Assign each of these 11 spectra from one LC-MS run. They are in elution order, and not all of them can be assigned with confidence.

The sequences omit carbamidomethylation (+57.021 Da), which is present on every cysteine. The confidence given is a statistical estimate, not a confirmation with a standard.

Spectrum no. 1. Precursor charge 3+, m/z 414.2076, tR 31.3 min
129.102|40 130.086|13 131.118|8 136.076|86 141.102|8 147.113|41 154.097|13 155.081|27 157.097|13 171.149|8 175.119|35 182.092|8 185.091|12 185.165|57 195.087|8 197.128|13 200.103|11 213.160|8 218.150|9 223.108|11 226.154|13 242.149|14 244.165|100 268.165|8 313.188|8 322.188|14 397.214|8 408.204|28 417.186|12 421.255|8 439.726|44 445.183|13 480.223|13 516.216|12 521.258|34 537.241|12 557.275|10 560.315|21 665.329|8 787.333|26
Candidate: QAYGRDEVFR
Confidence: 99%
Backbone bonds with an ion: 6 of 9
Marked peaks: imm(Y) (136.076); y1+ (175.119); b2-H2O+ (182.092); b2+ (200.103); y2+ (322.188); parent-H2O+++ (408.204); y3+ (421.255); y7++ (439.726); y8++ (521.258); y5+ (665.329)

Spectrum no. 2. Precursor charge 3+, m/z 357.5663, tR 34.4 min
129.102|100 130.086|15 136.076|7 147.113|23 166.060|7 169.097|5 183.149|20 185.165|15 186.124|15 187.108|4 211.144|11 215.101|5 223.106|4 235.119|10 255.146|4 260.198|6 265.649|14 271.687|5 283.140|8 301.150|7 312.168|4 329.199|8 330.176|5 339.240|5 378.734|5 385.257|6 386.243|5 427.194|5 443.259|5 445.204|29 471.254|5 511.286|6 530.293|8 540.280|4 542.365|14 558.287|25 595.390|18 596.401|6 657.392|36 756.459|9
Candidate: LKPHPLPLR
Confidence: 90%
Backbone bonds with an ion: 3 of 8
Marked peaks: b3+ (339.240); y3+ (385.257); y5+ (595.390)

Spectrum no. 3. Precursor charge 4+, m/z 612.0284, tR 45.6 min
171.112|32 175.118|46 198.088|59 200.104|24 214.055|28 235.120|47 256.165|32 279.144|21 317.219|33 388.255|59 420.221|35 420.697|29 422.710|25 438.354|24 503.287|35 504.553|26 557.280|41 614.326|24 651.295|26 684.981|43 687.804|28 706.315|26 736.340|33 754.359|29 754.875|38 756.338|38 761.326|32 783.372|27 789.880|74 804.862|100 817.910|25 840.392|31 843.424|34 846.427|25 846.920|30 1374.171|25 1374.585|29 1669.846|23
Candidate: ASGLTM[Oxidation]M[Oxidation]LPHGYEGQGPEHSSAR
Confidence: 90%
Backbone bonds with an ion: 9 of 22
Marked peaks: internal-GL (171.112); y1+ (175.118); b3-H2O+ (198.088); internal-PH (235.120); y5++ (279.144); y4+ (420.221); y8++ (420.697); y14+++ (504.553); y5+ (557.280); y13++ (687.804); y19+++ (706.315); y14++ (756.338); y7+ (783.372); y15++ (804.862); y8+ (840.392); y13+ (1374.585)

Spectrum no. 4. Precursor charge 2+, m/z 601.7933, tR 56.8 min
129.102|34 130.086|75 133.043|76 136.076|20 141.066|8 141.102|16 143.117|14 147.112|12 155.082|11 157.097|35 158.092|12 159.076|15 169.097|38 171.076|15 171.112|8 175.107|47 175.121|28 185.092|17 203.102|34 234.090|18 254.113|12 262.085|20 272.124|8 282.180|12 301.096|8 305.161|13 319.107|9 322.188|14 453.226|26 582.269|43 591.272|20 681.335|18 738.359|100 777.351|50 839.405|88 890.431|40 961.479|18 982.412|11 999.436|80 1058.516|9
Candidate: GSPALWEEASR
Confidence: 99%
Backbone bonds with an ion: 6 of 10
Marked peaks: y1-NH3+ (158.092); y1+ (175.121); y5+ (591.272); y6+ (777.351); y7+ (890.431); y8+ (961.479); y9+ (1058.516)
Looks chimeric with: TTCTGVEMFR (2+), giving b2+ (203.102); y2+ (322.188); y3+ (453.226); y4+ (582.269); y5+ (681.335); y6+ (738.359); y7+ (839.405); y8+ (999.436)

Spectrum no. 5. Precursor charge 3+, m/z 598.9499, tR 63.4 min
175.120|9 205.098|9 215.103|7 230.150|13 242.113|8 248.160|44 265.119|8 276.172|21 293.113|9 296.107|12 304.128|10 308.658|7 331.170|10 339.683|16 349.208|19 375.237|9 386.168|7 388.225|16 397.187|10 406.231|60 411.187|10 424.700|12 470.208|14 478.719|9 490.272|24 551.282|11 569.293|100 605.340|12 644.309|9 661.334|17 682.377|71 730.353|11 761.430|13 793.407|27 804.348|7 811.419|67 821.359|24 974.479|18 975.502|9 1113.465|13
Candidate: FKVDGNCYEIYGTTK
Confidence: 99%
Backbone bonds with an ion: 11 of 14
Marked peaks: internal-VD (215.103); y2-H2O+ (230.150); y2+ (248.160); internal-YE-CO (265.119); b2+ (276.172); internal-YE (293.113); b6++ (331.170); y3+ (349.208); b3+ (375.237); internal-VDGN (386.168); y4-H2O+ (388.225); y4+ (406.231); b7++ (411.187); b4+ (490.272); y5-H2O+ (551.282); y5+ (569.293); b6-NH3+ (644.309); b6+ (661.334); y6+ (682.377); y7-H2O+ (793.407); b7-NH3+ (804.348); y7+ (811.419); b7+ (821.359); y8+ (974.479); b9+ (1113.465)

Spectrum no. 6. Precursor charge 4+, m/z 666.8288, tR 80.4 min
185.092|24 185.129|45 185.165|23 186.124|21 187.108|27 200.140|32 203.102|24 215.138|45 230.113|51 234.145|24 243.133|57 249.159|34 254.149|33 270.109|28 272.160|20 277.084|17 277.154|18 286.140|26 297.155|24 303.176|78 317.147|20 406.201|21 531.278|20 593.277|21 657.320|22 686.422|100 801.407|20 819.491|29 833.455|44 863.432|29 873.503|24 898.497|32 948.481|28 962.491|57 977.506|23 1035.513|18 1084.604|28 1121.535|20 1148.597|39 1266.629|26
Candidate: TTNLPVSHGIINMTPTDHLGM[Oxidation]DQR
Confidence: 55%
Could also be: other 45%
Marked peaks: b2-H2O+ (185.092); b2+ (203.102); y2+ (303.176); b3+ (317.147); y10++ (593.277); y10-CH4SO+ (1121.535)

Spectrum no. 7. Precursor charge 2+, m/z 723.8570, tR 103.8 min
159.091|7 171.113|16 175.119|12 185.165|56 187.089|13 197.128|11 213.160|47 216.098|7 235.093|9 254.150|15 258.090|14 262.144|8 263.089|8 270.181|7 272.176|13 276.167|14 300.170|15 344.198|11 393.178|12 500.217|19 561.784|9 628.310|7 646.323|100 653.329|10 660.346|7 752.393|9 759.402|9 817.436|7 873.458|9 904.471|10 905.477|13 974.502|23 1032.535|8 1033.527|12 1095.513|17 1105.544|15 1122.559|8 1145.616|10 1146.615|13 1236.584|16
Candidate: [Gln->pyro-Glu]-QNVPCLVANSFSK
Confidence: 90%
Backbone bonds with an ion: 3 of 12
Marked peaks: y10++ (561.784); y6+ (653.329); y7+ (752.393); y10-NH3+ (1105.544); y10+ (1122.559)

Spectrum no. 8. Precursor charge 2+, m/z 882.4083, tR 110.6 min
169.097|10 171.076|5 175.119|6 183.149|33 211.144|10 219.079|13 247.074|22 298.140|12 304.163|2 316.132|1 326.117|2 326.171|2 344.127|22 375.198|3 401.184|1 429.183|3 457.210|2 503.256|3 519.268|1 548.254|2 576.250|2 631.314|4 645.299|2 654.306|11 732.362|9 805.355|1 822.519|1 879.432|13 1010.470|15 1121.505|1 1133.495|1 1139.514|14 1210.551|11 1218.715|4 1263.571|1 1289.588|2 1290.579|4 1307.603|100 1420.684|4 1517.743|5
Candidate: DMPIPAEMFTQQAER
Confidence: 99%
Backbone bonds with an ion: 13 of 14
Marked peaks: internal-PA (169.097); y1+ (175.119); internal-PI-CO (183.149); internal-PI (211.144); a2+ (219.079); b2+ (247.074); internal-PAE (298.140); y2+ (304.163); a3+ (316.132); b3-H2O+ (326.117); b3+ (344.127); y3+ (375.198); b4+ (457.210); y4+ (503.256); internal-PAEMF (576.250); y5+ (631.314); y11-H2O++ (645.299); y11++ (654.306); y6+ (732.362); y7+ (879.432); y8+ (1010.470); y9-H2O+ (1121.505); b10+ (1133.495); y9+ (1139.514); y10+ (1210.551); y11-H2O+ (1289.588); y11-NH3+ (1290.579); y11+ (1307.603); y12+ (1420.684); y13+ (1517.743)

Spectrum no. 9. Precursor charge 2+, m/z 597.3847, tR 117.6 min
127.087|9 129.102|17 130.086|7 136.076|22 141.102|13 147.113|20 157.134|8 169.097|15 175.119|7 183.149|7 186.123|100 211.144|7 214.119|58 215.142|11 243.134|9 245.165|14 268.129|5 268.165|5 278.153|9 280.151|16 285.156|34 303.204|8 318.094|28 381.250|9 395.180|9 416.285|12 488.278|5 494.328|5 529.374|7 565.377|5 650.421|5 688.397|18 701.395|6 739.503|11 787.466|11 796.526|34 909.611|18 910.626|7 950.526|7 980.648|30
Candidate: VLPAIALLQQK
Confidence: 90%
Backbone bonds with an ion: 4 of 10
Marked peaks: y1-H2O+ (129.102); y1-NH3+ (130.086); y1+ (147.113); b4+ (381.250); b5+ (494.328); b6+ (565.377)

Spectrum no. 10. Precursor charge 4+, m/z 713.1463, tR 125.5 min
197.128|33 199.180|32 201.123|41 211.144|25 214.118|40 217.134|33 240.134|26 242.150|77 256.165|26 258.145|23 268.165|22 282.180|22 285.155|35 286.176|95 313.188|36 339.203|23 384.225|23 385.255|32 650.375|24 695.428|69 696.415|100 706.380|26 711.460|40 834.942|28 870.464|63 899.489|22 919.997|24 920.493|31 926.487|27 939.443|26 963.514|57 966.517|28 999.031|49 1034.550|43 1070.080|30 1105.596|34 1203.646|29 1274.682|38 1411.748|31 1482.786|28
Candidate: TALIAAVAAAASVASVAHAQSNYPTKPIR
Confidence: 99%
Backbone bonds with an ion: 14 of 28
Marked peaks: internal-PI (211.144); internal-AAA (214.118); internal-ASV-H2O (240.134); internal-AAV (242.150); internal-IAA (256.165); internal-ASV (258.145); b3-H2O+ (268.165); internal-AAAA (285.155); b3+ (286.176); internal-AAVA (313.188); y3+ (385.255); y12++ (706.380); y6+ (711.460); y15++ (834.942); y16++ (870.464); y17++ (919.997); y17++ isotope (920.493); y18++ (963.514); y19++ (999.031); y20++ (1034.550); b23++ (1070.080); y22++ (1105.596); y10+ (1203.646); y11+ (1274.682); y12+ (1411.748); y13+ (1482.786)

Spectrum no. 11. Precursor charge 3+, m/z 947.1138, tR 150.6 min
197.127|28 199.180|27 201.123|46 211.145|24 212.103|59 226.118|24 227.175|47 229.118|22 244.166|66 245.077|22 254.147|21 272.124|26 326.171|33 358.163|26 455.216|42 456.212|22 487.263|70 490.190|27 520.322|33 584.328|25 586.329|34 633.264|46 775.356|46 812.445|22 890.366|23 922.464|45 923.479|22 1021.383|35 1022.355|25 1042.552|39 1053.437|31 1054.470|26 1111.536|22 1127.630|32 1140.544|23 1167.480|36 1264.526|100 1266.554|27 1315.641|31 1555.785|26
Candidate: LLLDEIDMGTVDFLPNYDGSEEEPK
Confidence: 90%
Backbone bonds with an ion: 10 of 24
Marked peaks: a2+ (199.180); b2+ (227.175); y2+ (244.166); internal-LDE (358.163); internal-PNYD (490.190); b5+ (584.328); y7+ (775.356); b7+ (812.445); y8+ (890.366); y9+ (1053.437); y10+ (1167.480); y11+ (1264.526); b12+ (1315.641)

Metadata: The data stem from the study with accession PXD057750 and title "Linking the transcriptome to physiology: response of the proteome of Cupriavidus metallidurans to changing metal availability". The specimen is from Cupriavidus metallidurans CH34. Sample conditions: medium: Tris-buffered mineral salt medium with sodium gluconate. Proteins were subjected to digestion with trypsin. Mass spectrometer: Orbitrap Exploris 480. Fragmentation method: HCD.